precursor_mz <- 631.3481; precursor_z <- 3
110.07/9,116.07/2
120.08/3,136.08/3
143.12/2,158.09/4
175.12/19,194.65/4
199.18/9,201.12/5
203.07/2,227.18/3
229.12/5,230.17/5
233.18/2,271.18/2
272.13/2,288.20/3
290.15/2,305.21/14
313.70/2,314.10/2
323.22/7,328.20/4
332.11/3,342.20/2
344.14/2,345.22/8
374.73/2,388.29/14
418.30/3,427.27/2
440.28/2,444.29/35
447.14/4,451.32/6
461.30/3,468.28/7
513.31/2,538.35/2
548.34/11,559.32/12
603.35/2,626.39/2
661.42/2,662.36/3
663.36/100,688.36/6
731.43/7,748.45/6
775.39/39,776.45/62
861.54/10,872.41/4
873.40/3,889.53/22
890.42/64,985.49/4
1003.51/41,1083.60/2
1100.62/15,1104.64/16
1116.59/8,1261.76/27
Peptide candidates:
  K[TMTpro]DDLLIDSEDVGIR, 0.60
  [TMTpro]-KDDLLIDSEDVGIR, 0.40
Peaks accounted for (first sequence): 158.09 [y1-NH3], 175.12 [y1], 199.18 [int(LL-CO)], 201.12 [int(DL-CO)], 203.07 [int(DS)], 227.18 [int(LL)], 229.12 [int(DL)], 271.18 [y2-NH3], 272.13 [int(DVG)], 288.20 [y2], 305.21 [whole tag], 314.10 [int(DSE-H2O)], 328.20 [y3-NH3], 332.11 [int(DSE)], 342.20 [int(DLL)], 344.14 [int(DDL)], 345.22 [y3], 427.27 [y4-NH3], 444.29 [y4], 447.14 [int(DSED)], 548.34 [b2], 559.32 [y5], 663.36 [b3], 688.36 [y6], 748.45 [a4], 775.39 [y7], 776.45 [b4], 861.54 [a5], 872.41 [y8-H2O], 873.40 [y8-NH3], 889.53 [b5], 890.42 [y8], 985.49 [y9-H2O], 1003.51 [y9], 1100.62 [b7-NH3], 1116.59 [y10]

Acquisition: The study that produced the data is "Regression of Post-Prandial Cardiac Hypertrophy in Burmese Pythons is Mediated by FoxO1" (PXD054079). The specimen is from Python bivittatus. Recorded for this sample: material: heart ventricle tissue; mixed: pooled feeding timepoints (TMT multiplex). The digesting enzyme was trypsin. The peptides were measured on Q Exactive HF-X. Peaks come from MaxQuant's processed lists, in which most multiply charged fragments are given as 1+.